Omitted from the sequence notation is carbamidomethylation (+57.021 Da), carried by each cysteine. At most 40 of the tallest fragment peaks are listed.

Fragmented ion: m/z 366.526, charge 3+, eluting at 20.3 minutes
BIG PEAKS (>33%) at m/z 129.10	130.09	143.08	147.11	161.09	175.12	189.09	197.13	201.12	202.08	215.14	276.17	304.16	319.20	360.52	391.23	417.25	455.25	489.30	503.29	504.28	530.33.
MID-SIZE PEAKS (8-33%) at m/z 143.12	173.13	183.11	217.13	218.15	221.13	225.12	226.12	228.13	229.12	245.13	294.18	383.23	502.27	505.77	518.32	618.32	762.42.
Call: STFNKEPFK
Conf.: 99%
Mods: none; Theoretical neutral mass: 1096.5553 Da; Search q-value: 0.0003; Protein: Heat shock 70 kDa protein, mitochondrial (mhsp70, Q8I0H7); Neutral mass: 1096.556 Da; Residues the ladder does not order: N4-E6
Peak labels: y1-H2O at 129.10; y1-NH3 at 130.09; y1 at 147.11; a2 at 161.09; b2 at 189.09; y2 at 294.18; precursor-H2O+++ at 360.52; y3 at 391.23; y7++ at 455.25; y4-H2O at 502.27; y8++ at 505.77; y6 at 762.42

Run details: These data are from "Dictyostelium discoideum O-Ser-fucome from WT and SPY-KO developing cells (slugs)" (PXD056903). Organism: Dictyostelium discoideum. O-fucosylated proteins of Dictyostelium discoideum slugs were captured by immunoprecipitation with anti-O-Ser-fucose antibodies. Wild-type AX3 was compared with a spy knockout lacking the O-fucosyltransferase, using three biological replicates with three technical replicates each. Proteins were proteolysed with trypsin. Mass spectrometer Q Exactive Plus, fragmentation HCD.